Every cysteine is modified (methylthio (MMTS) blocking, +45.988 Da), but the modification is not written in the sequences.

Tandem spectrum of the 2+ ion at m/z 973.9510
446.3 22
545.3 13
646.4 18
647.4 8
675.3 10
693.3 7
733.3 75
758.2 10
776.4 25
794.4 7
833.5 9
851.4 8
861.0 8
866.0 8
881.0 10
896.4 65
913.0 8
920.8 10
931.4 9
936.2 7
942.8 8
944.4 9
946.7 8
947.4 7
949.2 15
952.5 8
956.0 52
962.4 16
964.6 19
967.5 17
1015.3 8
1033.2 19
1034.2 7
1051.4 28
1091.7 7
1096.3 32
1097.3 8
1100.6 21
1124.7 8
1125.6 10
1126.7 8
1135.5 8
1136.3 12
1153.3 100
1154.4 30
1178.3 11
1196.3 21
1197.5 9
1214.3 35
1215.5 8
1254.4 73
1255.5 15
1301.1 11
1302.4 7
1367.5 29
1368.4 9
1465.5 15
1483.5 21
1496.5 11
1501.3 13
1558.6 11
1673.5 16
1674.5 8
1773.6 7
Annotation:
  1153.3 y11+
  733.3 y7+
  1254.4 y12+
  896.4 y8+
  1214.3 b11+
  1096.3 y10+
  1154.4 y11+ 13C
  1367.5 y13+
  1051.4 b10+
  776.4 b7-H2O+
  446.3 y4+
  1483.5 b14-H2O+
  1196.3 b11-H2O+
  646.4 y6+
  967.5 y9+
  962.4 b9-H2O+
  1673.5 b16+
  1255.5 y12+ 13C
  545.3 y5+
  1496.5 y14+
  1558.6 b15+
  675.3 b6-H2O+
  1368.4 y13+ 13C
  833.5 b8-H2O+
  1197.5 b11-H2O+ 13C
  1215.5 b11+ 13C
  851.4 b8+
  1135.5 y11-H2O+
  866.0 y16++
  1674.5 b16+ 13C
  952.5 a9+
  647.4 y6+ 13C
  1097.3 y10+ 13C
  693.3 b6+
  794.4 b7+
Shortlist:
- ESFSELTGEAYSTVGDVR	confident
PTMs: none
Molecular formula: C83H127N21O33
Calculated mass: 1945.8905 Da
Cleavages seen: 14 of 17
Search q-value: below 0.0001
Order taken from the database: E1-S2, F3-S4, V17-R18

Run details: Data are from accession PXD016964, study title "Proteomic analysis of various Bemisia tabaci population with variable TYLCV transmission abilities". The analysed material came from Bemisia tabaci. Recorded for this sample: material: whole adult insects; medium: cotton seedlings. The proteins had been digested by trypsin. MS/MS acquired on LTQ Orbitrap Velos. Low-resolution MS/MS; allow 0.5 m/z on fragment masses.